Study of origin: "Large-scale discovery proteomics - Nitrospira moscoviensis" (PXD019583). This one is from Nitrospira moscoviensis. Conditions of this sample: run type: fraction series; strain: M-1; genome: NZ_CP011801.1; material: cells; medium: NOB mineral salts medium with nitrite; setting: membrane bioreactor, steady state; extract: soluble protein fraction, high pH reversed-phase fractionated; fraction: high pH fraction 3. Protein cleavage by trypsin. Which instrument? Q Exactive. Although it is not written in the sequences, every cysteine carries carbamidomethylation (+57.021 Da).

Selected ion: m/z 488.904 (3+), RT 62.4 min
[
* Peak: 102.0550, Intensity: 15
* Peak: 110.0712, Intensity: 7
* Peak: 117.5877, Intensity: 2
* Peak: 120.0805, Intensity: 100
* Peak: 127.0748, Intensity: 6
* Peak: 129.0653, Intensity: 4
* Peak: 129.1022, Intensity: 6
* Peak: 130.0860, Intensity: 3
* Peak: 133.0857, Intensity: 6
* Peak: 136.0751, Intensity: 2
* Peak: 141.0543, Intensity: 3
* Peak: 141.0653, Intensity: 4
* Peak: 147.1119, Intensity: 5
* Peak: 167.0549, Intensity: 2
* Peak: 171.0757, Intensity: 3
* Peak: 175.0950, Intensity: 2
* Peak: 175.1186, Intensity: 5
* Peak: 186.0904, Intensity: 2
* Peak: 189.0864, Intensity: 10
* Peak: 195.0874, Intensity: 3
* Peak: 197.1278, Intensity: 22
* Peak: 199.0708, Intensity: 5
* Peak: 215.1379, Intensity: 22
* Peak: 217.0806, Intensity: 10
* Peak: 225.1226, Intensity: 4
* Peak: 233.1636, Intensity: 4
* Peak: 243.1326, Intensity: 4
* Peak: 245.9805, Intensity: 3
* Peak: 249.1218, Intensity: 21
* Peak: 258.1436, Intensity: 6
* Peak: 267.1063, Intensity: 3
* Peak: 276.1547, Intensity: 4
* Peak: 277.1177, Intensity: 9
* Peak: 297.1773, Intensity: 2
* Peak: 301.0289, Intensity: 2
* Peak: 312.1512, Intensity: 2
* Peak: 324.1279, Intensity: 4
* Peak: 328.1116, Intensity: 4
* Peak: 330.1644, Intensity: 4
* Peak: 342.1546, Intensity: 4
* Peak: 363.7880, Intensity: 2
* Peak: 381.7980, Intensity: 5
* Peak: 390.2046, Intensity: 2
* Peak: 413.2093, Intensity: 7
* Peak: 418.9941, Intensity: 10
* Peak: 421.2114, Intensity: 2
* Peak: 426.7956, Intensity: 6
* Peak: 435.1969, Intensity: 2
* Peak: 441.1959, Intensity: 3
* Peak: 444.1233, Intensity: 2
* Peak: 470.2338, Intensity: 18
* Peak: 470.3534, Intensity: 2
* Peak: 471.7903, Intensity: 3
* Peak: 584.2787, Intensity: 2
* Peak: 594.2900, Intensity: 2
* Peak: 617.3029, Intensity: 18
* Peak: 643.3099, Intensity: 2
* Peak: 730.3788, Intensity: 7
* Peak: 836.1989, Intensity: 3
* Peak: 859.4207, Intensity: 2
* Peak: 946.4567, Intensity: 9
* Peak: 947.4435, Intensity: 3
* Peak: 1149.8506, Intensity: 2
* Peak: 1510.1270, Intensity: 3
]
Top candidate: ELFESELFGHEK - high
PTMs: none | Matched intensity: 70% | Backbone bonds with an ion: 10 of 11 | Order not fixed by the main ion series: E1-L2
Fragment annotation: imm(F) = 120.0805; a2 = 215.1379; internal FE-CO = 249.1218; y4 = 470.2338; y5 = 617.3029; a1 = 102.0550; internal ES = 217.0806; internal ES-CO = 189.0864; internal FE = 277.1177; y8 = 946.4567; y3 = 413.2093; imm(H) = 110.0712; y6 = 730.3788; y1-H2O = 129.1022; y2-H2O = 258.1436; y1 = 147.1119; internal ES-H2O = 199.0708; y2 = 276.1547; b2-H2O = 225.1226; internal SEL = 330.1644; b2 = 243.1326; internal GHE = 324.1279; internal FGH = 342.1546; internal GH = 195.0874; y1-NH3 = 130.0860; internal HE = 267.1063; y7 = 859.4207; b3 = 390.2046; y7-H2O 2+ = 421.2114; internal SEL-H2O = 312.1512